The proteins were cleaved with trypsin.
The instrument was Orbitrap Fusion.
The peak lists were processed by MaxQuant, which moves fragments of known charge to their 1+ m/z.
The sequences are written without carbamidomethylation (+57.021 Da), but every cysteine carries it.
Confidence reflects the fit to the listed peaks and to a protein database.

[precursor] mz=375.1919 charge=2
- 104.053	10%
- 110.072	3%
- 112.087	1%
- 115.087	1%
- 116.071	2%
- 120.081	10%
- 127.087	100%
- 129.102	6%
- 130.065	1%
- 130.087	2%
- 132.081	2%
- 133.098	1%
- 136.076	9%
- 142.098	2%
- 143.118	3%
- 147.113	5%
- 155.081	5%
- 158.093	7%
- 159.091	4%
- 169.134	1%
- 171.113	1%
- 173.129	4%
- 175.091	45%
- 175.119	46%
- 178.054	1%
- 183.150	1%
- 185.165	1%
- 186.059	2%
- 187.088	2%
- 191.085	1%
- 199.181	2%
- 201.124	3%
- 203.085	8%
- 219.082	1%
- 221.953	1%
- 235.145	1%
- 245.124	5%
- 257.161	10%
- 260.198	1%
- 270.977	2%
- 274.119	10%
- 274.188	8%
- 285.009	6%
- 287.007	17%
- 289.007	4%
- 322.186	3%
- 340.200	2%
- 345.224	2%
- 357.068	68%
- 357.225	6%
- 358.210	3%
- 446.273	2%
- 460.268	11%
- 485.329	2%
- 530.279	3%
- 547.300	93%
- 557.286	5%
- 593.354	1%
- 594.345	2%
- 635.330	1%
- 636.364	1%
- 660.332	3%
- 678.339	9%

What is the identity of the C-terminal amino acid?
Arginine, written R.

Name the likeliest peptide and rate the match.
  AMAMAVR - 98%

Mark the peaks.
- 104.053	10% Imm-M
- 110.072	3% ?
- 112.087	1% Imm-R-NH3
- 115.087	1% ?
- 116.071	2% ?
- 120.081	10% ?
- 127.087	100% ?
- 129.102	6% ?
- 130.065	1% ?
- 130.087	2% ?
- 132.081	2% ?
- 133.098	1% ?
- 136.076	9% ?
- 142.098	2% ?
- 143.118	3% internal AV-CO
- 147.113	5% ?
- 155.081	5% ?
- 158.093	7% y1-NH3
- 159.091	4% ?
- 169.134	1% ?
- 171.113	1% internal AV
- 173.129	4% ?
- 175.091	45% a2
- 175.119	46% y1
- 178.054	1% ?
- 183.150	1% ?
- 185.165	1% ?
- 186.059	2% ?
- 187.088	2% ?
- 191.085	1% ?
- 199.181	2% ?
- 201.124	3% ?
- 203.085	8% b2
- 219.082	1% ?
- 221.953	1% ?
- 235.145	1% ?
- 245.124	5% ?
- 257.161	10% y2-NH3
- 260.198	1% ?
- 270.977	2% ?
- 274.119	10% b3
- 274.188	8% y2
- 285.009	6% ?
- 287.007	17% ?
- 289.007	4% ?
- 322.186	3% ?
- 340.200	2% ?
- 345.224	2% y3
- 357.068	68% ?
- 357.225	6% ?
- 358.210	3% ?
- 446.273	2% ?
- 460.268	11% ?
- 485.329	2% ?
- 530.279	3% y5-NH3
- 547.300	93% y5
- 557.286	5% ?
- 593.354	1% ?
- 594.345	2% ?
- 635.330	1% ?
- 636.364	1% ?
- 660.332	3% ?
- 678.339	9% y6

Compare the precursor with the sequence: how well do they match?
The error is -4.2 ppm relative to the theoretical m/z of 375.1935.

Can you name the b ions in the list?
b2 and b3.